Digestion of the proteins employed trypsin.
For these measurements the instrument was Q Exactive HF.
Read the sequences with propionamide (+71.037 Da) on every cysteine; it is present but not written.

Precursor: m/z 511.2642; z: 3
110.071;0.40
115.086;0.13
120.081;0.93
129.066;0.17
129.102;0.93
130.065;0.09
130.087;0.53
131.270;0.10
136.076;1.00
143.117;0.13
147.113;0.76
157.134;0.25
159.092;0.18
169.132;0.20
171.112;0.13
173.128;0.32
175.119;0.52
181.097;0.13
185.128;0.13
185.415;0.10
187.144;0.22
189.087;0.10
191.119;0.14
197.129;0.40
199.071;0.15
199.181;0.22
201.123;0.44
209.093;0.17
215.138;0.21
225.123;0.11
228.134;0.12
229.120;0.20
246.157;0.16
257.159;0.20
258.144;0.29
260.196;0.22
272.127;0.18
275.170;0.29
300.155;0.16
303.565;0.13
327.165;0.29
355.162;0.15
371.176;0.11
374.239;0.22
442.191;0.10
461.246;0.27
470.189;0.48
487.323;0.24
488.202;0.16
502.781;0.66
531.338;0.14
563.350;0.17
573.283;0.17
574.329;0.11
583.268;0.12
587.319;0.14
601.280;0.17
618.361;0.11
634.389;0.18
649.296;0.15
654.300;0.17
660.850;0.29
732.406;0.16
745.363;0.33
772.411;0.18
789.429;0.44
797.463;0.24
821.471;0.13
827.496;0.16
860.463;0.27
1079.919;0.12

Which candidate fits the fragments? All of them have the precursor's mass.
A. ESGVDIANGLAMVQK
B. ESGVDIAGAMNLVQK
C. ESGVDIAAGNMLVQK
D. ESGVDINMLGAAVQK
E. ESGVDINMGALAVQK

C, namely ESGVDIAAGNMLVQK.

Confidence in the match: 0.99
Annotated peaks:
* 147.113 = y1
* 275.170 = y2
* 374.239 = y3
* 487.323 = y4
* 618.361 = y5
* 732.406 = y6
* 789.429 = y7
* 860.463 = y8
* 488.202 = b5
* 601.280 = b6
* 129.102 = y1-H2O
* 130.087 = y1-NH3
* 257.159 = y2-H2O
* 258.144 = y2-NH3
* 199.071 = b2-H2O
* 355.162 = b4-H2O
* 470.189 = b5-H2O
* 583.268 = b6-H2O
* 654.300 = b7-H2O
* 189.087 = a2
* 573.283 = a6
* 300.155 = int DIA